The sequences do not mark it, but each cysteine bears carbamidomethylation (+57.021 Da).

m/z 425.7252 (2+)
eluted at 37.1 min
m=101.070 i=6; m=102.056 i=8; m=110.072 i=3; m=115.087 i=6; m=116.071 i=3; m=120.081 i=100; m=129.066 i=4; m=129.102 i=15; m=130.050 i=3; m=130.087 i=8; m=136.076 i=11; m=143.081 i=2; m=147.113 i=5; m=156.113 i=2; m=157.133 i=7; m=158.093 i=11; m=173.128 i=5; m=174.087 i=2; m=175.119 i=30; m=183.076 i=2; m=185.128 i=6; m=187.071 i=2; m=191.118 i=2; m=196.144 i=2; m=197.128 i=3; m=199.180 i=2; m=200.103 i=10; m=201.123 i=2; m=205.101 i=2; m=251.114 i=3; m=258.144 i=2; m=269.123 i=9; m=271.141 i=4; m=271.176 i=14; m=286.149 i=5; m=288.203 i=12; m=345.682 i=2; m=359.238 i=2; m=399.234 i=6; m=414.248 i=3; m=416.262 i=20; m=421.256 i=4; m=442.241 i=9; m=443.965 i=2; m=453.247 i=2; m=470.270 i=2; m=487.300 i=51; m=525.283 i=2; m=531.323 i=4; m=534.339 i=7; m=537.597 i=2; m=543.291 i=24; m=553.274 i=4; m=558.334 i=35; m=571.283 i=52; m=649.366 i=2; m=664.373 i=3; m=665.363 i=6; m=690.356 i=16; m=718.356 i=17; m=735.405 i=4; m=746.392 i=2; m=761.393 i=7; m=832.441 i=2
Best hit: NSDLFVR
How sure: high, 98%
Modified residues: none
Molecular formula: C37H59N11O12
Theoretical neutral mass: 849.4345 Da
Error: +1.6 ppm
Share of listed intensity explained: 26%
Backbone bonds with an ion: 4 of 6
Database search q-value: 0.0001
Order taken from the database: N1-S2, F5-V6
Matched peaks: 175.12 (y1), 421.26 (y3), 534.34 (y4), 649.37 (y5), 158.09 (y1-NH3), 174.09 (a2), 120.08 (imm(F))
Probably mixed in: ERVGEFAAQIR, charge 3, m/z 425.90; its peaks: 286.15 (b2), 288.20 (y2), 416.26 (y3), 442.24 (b4), 487.30 (y4), 558.33 (y5), 571.28 (b5), 718.36 (b6)

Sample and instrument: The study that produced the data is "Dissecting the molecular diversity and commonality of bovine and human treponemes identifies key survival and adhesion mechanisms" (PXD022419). Conditions of this sample: material: cell pellet. The digesting enzyme was trypsin. Data acquired on Q Exactive.